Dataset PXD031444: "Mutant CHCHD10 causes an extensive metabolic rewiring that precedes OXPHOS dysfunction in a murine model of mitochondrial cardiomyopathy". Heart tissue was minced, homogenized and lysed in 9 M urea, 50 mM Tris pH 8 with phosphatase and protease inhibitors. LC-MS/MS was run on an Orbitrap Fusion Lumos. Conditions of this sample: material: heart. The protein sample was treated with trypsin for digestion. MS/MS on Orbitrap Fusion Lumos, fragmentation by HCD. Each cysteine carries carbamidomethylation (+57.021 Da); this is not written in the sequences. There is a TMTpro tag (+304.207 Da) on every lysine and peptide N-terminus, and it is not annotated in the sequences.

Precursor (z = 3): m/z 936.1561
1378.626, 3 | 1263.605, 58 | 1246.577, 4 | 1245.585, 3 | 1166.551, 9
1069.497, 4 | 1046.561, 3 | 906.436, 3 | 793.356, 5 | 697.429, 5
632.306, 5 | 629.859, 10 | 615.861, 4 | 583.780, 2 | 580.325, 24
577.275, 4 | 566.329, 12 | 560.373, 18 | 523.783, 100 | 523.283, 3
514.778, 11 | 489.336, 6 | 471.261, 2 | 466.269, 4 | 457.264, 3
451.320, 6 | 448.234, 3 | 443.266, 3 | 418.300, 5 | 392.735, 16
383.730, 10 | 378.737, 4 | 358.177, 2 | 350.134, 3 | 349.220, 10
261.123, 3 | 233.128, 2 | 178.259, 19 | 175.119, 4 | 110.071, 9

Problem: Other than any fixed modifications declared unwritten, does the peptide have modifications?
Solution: No, nothing to report.

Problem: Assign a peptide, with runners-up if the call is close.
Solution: IAAHSFDLVVADPPYLSEECLR (0.99)

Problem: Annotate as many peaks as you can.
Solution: 110.071 -> immonium H | 175.119 -> y1 | 233.128 -> internal PY-CO | 261.123 -> internal PY | 349.220 -> b4^2 | 350.134 -> internal SFD | 358.177 -> internal PPY | 383.730 -> b5-H2O^2 | 392.735 -> b5^2 | 418.300 -> b1 | 448.234 -> y3 | 457.264 -> b6-H2O^2 | 466.269 -> b6^2 | 471.261 -> internal PPYL | 489.336 -> b2 | 514.778 -> b7-H2O^2 | 523.783 -> b7^2 | 560.373 -> b3 | 577.275 -> y4 | 580.325 -> b8^2 | 583.780 -> y9^2 | 629.859 -> b9^2 | 632.306 -> y10^2 | 697.429 -> b4 | 793.356 -> y6 | 906.436 -> y7 | 1046.561 -> b7 | 1069.497 -> y8 | 1166.551 -> y9 | 1245.585 -> y10-H2O | 1246.577 -> y10-NH3 | 1263.605 -> y10 | 1378.626 -> y11

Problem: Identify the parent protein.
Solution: EEF1A lysine methyltransferase 1 (Eef1akmt1, Q9CY45), residues 130 to 151.